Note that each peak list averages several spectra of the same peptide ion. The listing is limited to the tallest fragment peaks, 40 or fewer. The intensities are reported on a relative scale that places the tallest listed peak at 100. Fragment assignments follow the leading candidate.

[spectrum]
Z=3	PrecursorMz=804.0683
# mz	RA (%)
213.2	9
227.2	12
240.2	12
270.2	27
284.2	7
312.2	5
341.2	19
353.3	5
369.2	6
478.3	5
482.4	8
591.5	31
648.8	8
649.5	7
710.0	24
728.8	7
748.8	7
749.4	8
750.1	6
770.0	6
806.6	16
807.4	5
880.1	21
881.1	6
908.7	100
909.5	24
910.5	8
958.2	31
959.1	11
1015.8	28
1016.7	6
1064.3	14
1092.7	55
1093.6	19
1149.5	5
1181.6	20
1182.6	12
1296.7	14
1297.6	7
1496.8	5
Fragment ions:
- b2, 227.2
- b3, 284.2
- y3, 353.3
- b5-H2O, 478.3
- y4, 482.4
- y10++, 591.5
- y11++, 648.8
- y19+++, 710.0
- y20+++, 728.8
- y13++, 748.8
- y14++, 806.6
- y15++, 880.1
- y16++, 908.7
- y17++, 958.2
- y18++, 1015.8
- y19++, 1064.3
- y20++, 1092.7
- y21++, 1149.5
- y10, 1181.6
- y10 13C, 1182.6
- y11, 1296.7
- y11 13C, 1297.6
- y13, 1496.8
Candidate peptides:
1. LLGPDVGFDSIN[Deamidated]DRPMAEEL[Label:13C(6)]SK (very strong)
Modifications: deamidation on N12 and a heavy SILAC label on L20 | Cleavages seen: 13 of 21 | Protein match: Uronate isomerase (uxaC, P0A8G3) | Position in protein: 311-332

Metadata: Source species: Escherichia coli. For these spectra the fragmentation method was HCD. The fragment scans are low resolution (about ±0.5 m/z).